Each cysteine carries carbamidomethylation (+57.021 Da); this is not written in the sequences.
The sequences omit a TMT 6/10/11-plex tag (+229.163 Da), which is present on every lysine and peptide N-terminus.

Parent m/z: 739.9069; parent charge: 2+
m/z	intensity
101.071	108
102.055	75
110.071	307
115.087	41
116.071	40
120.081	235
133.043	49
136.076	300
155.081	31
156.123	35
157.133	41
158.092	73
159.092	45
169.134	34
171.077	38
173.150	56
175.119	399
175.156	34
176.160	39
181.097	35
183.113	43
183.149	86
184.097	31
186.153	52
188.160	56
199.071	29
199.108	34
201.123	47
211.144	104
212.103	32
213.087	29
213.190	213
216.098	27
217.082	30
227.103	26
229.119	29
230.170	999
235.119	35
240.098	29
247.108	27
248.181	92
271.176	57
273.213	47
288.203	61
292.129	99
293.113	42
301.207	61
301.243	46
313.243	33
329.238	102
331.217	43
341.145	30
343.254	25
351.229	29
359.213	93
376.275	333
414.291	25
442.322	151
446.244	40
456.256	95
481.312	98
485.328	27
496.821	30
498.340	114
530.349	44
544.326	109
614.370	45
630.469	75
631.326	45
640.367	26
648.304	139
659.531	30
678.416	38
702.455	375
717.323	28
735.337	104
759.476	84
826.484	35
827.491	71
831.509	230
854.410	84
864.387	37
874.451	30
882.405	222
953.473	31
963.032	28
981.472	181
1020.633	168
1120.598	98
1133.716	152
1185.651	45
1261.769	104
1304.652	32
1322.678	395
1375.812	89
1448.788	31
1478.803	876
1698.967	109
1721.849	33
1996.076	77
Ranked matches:
  ESSDSFVPLLR - near certain
PTMs: only the fixed ones
Formula: C63[13C]4H108N15[15N]O21
Error: +0.9 ppm
Explained intensity: 43%
Backbone bonds with an ion: 8 of 10
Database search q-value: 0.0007
Protein match: Polypeptide N-acetylgalactosaminyltransferase 12 (GALNT12, Q8IXK2)
Residues: 554-564
Organism: Homo sapiens
Order not shown by the fragments: S3-D4, P8-L9
Peak annotations: 175.12 (y1 +R); 288.20 (y2 +L); 498.34 (y4 +PL); 831.51 (y7 +SFV); 1120.60 (y10 +SSD); 359.21 (b1 +E); 446.24 (b2 +S); 648.30 (b4 +SD); 735.34 (b5 +S); 882.41 (b6 +F); 981.47 (b7 +V); 158.09 (y1-NH3); 271.18 (y2-NH3); 481.31 (y4-NH3); 717.32 (b5-H2O); 864.39 (b6-H2O); 331.22 (a1); 854.41 (a6); 953.47 (a7); 1478.80 (precursor); 102.06 (E immonium); 120.08 (F immonium); 230.17 (whole tag)

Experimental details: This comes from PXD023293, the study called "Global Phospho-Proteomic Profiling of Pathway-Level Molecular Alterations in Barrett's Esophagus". Sample from Homo sapiens. Experimental condition: material: esophageal biopsy; multiplexed: Barrett's esophagus, paired adjacent normal and non-Barrett's control biopsies. Digestion of the proteins employed trypsin. The measurements were made on Q Exactive HF-X. Multiply charged fragments may be listed at their singly charged m/z, since the data were charge-deconvoluted.